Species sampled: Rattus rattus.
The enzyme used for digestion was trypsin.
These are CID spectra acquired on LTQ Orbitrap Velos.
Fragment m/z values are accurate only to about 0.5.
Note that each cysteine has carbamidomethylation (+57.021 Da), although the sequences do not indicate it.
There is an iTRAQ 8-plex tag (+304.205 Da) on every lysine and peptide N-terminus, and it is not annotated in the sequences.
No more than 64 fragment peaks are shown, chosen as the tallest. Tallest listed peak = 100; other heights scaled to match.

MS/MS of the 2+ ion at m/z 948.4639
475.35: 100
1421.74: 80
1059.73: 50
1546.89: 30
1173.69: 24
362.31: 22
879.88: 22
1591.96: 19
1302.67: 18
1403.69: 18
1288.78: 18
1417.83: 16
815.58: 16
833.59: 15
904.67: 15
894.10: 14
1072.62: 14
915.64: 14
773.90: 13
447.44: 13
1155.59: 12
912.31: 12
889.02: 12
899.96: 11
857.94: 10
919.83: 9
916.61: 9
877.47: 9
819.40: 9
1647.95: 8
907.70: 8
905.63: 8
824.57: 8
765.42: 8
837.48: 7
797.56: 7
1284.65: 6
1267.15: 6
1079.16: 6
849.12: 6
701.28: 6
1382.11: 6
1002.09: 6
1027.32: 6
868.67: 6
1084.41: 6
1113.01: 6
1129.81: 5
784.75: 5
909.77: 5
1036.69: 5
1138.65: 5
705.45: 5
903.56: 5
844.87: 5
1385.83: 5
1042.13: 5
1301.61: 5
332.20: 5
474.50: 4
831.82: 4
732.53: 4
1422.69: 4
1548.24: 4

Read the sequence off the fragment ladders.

The precursor's neutral mass is 1894.913 Da, given m/z 948.4639 and charge 2+.

Reading the b ions from the N-terminus, with a proton (1.007) as the start:
b1 362.31: +361.30 = G with the terminal +304.21
b2 475.35: +113.04 = L/I
b ion 833.59: +358.24 = an unresolved gap
b ion 1059.73: +226.14 = maybe E + P, or L/I + L/I; order not shown
b ion 1173.69: +113.96 = N
b ion 1288.78: +115.09 = D
b ion 1417.83: +129.05 = E
b ion 1546.89: +129.06 = E
b ion 1647.95: +101.06 = T
From the last b ion up to MH+ less water: 229.96 = maybe D + D, or E + T, or M + V; order not shown

Sequence with mass gaps: GL[358.24][226.14]NDEET[229.96]. Mass does not tell L from I, so L stands for either.

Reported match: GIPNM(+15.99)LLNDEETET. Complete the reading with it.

PNM(+15.99) accounts for the 358.24 gap (calc. 358.131).
LL accounts for the 226.14 gap (calc. 226.168).
ET accounts for the 229.96 gap (calc. 230.090).
Its calculated mass is 1894.914 Da, and the precursor gives 1894.913.

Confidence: 99%
Peak labels:
837.48 → y7
1421.74 → y12
362.31 → b1
475.35 → b2
833.59 → b5
1059.73 → b7
1173.69 → b8
1288.78 → b9
1417.83 → b10
1546.89 → b11
1647.95 → b12
332.20 → y3-H2O
705.45 → y6-H2O
819.40 → y7-H2O
1403.69 → y12-H2O
815.58 → b5-H2O
447.44 → a2
1422.69 → y12 isotope